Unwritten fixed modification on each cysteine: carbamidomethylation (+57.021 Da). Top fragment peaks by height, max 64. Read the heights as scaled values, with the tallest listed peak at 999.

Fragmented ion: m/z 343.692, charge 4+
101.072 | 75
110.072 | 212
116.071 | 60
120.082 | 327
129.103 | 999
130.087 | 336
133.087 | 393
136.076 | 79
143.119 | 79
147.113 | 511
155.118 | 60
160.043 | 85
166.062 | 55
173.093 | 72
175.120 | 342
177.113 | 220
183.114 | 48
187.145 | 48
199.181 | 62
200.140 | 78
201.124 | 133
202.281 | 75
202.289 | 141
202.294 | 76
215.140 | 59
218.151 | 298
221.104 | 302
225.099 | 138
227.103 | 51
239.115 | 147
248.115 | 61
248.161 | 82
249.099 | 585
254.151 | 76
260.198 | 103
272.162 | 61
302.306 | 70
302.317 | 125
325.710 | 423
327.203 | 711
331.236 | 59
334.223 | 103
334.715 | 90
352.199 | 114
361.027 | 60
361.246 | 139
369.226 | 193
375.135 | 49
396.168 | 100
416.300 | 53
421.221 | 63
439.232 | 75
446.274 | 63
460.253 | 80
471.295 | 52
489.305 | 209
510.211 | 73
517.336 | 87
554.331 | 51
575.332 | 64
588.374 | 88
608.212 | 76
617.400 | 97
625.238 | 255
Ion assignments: y1-H2O+ (129.10); b2-NH3+ (249.10); y1+ (147.11); y1-NH3+ (130.09); Imm-F (120.08); y2+ (218.15); b5-NH3+ (625.24); Imm-H (110.07); y5+ (489.31); y2-NH3+ (201.12); b3-NH3+ (396.17); y6+ (617.40); y2-H2O+ (200.14); internal GTL-H2O (254.15); a1+ (101.07); b4-NH3+ (510.21); internal GTL (272.16); b2-H2O+ (248.12); y3+ (331.24); y5-H2O+ (471.30)
Putative peptide: QHFNDLKGTLAK
Chance of being right: 0.90
Calculated monoisotopic mass: 1370.7306 Da
Explained intensity: 45%
From protein: Cytokine receptor-like factor 3 (CRLF3, E1BCF2)
Protein positions: 67-78
Residues whose order the peaks leave open: Q1-L6, G8-T9

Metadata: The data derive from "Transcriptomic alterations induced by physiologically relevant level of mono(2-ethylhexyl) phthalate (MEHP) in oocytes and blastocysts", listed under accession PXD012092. Source species: Bos taurus. Recorded for this sample: material: in vitro matured oocytes (pool of 200). Peptides were generated by digestion with trypsin. Instrument: Q Exactive.